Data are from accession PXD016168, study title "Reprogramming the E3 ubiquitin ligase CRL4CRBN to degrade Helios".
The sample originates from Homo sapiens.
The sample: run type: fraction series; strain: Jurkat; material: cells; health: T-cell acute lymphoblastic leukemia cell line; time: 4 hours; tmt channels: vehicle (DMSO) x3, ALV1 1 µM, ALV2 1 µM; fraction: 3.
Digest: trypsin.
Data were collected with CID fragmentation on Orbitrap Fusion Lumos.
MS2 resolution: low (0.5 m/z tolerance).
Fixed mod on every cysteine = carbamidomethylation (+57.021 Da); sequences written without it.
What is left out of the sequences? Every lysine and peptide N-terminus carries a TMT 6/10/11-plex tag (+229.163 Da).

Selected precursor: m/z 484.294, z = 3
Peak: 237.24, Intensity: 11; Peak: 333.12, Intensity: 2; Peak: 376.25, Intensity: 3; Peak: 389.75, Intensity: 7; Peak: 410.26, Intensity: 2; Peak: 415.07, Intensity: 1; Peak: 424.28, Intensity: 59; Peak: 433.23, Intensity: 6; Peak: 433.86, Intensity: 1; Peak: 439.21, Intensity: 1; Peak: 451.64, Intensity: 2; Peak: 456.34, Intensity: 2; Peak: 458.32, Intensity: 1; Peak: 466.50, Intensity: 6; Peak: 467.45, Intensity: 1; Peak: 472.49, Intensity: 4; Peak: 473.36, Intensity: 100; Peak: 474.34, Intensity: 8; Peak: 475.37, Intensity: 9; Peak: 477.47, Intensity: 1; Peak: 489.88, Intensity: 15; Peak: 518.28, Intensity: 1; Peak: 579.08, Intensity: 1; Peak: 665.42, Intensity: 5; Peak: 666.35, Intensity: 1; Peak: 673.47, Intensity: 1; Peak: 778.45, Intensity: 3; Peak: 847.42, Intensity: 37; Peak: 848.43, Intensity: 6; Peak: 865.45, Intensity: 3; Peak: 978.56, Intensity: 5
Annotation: 237.24: y2++, 376.25: y1+, 389.75: b5++, 424.28: b6-H2O++, 433.23: b6++, 473.36: y2+, 474.34: y2+ M+1, 489.88: b7++, 518.28: b3+, 665.42: b4+, 666.35: b4+ M+1, 673.47: y4+, 778.45: b5+, 847.42: b6-H2O+, 865.45: b6+, 978.56: b7+
Candidates:
- SNSFISIPK (0.99)
Modifications: only the fixed ones | Molecular formula: C61[13C]8H113N13[15N]2O18 | Explained intensity: 87% | Protein: Ankyrin repeat domain-containing protein 11 (ANKRD11, Q6UB99) | Protein positions: 377-385 | Taxon: Homo sapiens | Precursor neutral mass: 1449.860 Da